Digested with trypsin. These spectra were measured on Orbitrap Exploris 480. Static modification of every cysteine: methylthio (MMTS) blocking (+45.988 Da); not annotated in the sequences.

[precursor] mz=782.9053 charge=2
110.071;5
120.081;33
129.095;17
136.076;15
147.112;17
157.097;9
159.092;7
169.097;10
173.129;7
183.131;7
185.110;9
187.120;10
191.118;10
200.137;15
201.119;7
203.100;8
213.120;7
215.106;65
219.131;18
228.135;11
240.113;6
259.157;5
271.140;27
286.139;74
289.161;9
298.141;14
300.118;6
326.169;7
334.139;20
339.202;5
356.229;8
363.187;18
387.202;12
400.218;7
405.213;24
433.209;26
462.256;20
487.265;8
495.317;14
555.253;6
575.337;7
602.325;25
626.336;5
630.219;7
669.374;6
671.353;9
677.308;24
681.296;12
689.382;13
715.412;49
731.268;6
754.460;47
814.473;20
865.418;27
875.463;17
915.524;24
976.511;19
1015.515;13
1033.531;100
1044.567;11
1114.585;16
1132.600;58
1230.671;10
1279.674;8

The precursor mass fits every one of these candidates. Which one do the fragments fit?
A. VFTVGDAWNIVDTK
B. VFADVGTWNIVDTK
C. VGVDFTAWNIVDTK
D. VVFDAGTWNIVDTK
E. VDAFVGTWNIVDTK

Choice E (VDAFVGTWNIVDTK). Matched b and y ions stand at 6 for A, 10 for B, 7 for C, 8 for D and 13 for E.

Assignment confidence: very strong, 99%
Annotation:
120.081 immonium F
147.112 y(1)
157.097 internal VG
159.092 immonium W
200.137 internal NI-CO
215.106 b(2)
228.135 internal NI
286.139 b(3)
334.139 internal DAF
363.187 y(3)
405.213 a(4)
433.209 b(4)
462.256 y(4)
575.337 y(5)
689.382 y(6)
875.463 y(7)
976.511 y(8)
1015.515 y(9)-H2O
1033.531 y(9)
1114.585 y(10)-H2O
1132.600 y(10)
1279.674 y(11)